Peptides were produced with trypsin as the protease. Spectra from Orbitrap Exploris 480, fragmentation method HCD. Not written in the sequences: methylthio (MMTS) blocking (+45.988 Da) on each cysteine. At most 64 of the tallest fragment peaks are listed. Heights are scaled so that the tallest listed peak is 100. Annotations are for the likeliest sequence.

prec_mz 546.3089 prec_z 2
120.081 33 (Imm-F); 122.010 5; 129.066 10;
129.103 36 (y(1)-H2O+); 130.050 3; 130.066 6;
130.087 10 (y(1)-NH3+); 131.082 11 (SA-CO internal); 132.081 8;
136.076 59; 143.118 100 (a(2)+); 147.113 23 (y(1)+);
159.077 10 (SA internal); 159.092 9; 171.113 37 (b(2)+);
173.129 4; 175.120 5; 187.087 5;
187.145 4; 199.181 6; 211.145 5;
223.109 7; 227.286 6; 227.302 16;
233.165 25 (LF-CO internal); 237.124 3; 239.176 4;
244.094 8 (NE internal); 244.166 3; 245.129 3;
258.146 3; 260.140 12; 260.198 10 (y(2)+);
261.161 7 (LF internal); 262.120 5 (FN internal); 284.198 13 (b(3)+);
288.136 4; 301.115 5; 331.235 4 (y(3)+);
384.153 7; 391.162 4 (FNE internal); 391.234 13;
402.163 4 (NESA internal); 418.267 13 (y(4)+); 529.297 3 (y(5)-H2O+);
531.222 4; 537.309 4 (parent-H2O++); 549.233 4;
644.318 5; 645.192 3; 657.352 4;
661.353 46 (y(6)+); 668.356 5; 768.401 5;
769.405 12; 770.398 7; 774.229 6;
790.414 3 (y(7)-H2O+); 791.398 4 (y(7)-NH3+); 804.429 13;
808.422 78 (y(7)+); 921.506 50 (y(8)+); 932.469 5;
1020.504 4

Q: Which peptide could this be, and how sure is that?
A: GILFNESALK, probability 99%

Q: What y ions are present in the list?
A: y1, y2, y3, y4, y6, y7 and y8.

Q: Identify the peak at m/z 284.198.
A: What appears at m/z 284.198 is b(3)+, namely the first 3 residues (GIL), charge 1+.